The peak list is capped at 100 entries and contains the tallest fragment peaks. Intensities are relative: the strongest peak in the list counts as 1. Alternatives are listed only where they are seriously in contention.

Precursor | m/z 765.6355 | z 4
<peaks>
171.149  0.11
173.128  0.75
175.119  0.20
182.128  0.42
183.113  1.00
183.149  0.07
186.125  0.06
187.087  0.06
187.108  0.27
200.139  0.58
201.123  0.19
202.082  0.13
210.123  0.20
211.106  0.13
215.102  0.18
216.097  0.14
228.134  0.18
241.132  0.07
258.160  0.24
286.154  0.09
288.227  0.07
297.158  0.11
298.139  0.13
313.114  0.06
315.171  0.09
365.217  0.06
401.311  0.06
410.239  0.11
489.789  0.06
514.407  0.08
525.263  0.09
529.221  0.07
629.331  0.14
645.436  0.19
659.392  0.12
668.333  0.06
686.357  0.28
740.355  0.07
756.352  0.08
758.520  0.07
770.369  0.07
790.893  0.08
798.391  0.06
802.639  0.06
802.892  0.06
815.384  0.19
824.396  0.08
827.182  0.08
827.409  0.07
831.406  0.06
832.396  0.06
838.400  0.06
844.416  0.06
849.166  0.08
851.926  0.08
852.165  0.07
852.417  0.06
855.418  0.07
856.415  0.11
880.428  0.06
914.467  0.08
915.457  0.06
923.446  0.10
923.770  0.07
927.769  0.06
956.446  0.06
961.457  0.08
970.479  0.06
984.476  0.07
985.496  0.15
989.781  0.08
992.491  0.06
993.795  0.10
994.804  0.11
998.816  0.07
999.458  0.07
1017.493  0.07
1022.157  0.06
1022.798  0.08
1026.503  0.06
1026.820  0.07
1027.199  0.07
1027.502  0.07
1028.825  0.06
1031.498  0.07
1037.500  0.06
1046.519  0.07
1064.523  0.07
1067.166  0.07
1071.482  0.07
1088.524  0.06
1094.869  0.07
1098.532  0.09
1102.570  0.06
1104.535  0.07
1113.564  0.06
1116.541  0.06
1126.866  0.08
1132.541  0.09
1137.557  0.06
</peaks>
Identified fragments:
mz,ion
175.119,y1 +R
629.331,y6
315.171,y6^2+
686.357,y7 +G
914.467,y9 +VE
985.496,y10 +A
1113.564,y11 +Q
215.102,b2 +DV
852.417,b7
824.396,b15-H2O^2+
1064.523,b20-H2O^2+
187.108,a2
Best hit: DVVFDYLHATAFQGTPLAQAVEGPSGNVR (prob. 90%)
Chemical formula: C137H207N37O43 | Error: -0.6 ppm | Explained intensity: 14% | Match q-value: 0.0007 | Measured neutral mass: 3058.513 Da

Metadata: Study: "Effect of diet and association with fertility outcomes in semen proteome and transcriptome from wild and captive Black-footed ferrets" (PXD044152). Species of origin: Mustela nigripes. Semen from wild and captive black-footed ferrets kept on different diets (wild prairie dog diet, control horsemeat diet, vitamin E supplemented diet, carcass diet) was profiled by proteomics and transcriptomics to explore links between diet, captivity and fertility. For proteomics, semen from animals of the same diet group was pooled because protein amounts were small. Sample conditions: material: semen (pooled by diet group); method: C18 nanoLC 60 min, Orbitrap Exploris 480, data-dependent acquisition. Protein cleavage by trypsin.